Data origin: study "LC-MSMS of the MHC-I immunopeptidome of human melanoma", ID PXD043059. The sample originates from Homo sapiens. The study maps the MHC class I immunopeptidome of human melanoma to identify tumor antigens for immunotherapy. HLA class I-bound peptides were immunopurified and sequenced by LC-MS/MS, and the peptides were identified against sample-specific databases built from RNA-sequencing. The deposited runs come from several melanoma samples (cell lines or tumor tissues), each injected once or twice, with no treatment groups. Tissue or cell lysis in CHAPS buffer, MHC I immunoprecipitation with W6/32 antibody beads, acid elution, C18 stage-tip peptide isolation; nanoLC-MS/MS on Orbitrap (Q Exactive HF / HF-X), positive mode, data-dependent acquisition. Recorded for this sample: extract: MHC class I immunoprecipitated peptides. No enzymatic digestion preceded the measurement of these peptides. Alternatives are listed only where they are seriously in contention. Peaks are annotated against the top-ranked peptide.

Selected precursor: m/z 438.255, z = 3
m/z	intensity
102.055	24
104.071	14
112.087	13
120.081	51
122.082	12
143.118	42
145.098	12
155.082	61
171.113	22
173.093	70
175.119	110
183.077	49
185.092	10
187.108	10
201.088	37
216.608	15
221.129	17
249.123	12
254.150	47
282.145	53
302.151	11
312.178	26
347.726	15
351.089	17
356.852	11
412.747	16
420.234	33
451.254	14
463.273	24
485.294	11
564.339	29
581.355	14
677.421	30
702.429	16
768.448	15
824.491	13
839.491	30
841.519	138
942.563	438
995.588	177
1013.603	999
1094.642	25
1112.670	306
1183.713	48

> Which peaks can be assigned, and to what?
1013.603 → y(8)
942.563 → y(7)
1112.670 → y(9)
995.588 → y(8)-H2O
841.519 → y(6)
175.119 → y(1)
173.093 → a(2)
282.145 → b(3)-H2O
120.081 → F immonium
183.077 → b(2)-H2O
1183.713 → y(10)
143.118 → int. AV-CO
201.088 → b(2)
677.421 → y(5)-NH3
564.339 → y(4)-NH3
312.178 → y(2)
102.055 → a(1)
463.273 → y(7)-NH3 2+
171.113 → int. AV
221.129 → int. TF-CO
412.747 → y(6)-NH3 2+
347.726 → y(5) 2+
451.254 → y(3)-NH3
112.087 → R-NH3 immonium
824.491 → y(6)-NH3
249.123 → int. TF

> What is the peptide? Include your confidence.
#1 EAVATFLIRHR (99%)

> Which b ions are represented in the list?
b2.

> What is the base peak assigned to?
You are looking at y(8) at m/z 1013.603, which corresponds to the last 8 residues (ATFLIRHR), charge 1+.

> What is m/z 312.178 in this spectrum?
Ion y(2) is the peak at m/z 312.178: the last 2 residues (HR), charge 1+.